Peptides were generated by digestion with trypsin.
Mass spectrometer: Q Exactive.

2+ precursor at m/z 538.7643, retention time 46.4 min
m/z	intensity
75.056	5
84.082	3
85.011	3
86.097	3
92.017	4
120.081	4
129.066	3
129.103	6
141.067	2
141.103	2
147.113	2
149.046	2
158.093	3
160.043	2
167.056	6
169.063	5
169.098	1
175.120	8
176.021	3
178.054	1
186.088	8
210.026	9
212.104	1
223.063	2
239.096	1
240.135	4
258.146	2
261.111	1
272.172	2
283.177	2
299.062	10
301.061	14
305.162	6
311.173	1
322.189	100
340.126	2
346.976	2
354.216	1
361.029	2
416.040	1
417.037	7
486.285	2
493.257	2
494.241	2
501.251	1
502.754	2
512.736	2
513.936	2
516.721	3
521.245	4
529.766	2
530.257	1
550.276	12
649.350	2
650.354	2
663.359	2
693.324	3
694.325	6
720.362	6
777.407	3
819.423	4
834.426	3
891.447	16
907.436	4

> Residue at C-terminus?
Arginine (R).

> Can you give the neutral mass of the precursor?
(m/z − 1.00728) × 2 = 1075.514 Da.

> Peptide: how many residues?
Residues: 13.

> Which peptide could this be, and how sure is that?
GQGGGGLGGGFGR 0.99

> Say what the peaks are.
175.120 y1 | 493.257 y5 | 550.276 y6 | 663.359 y7 | 777.407 y9 | 834.426 y10 | 891.447 y11 | 186.088 b2 | 169.063 b2-NH3 | 340.126 b5-NH3 | 158.093 a2 | 529.766 prec-H2O²⁺ | 530.257 prec-NH3²⁺ | 86.097 immonium L/I | 120.081 immonium F

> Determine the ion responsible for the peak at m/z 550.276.
mz=550.276; ion=y6; description=the last 6 residues (GGGFGR), charge 1+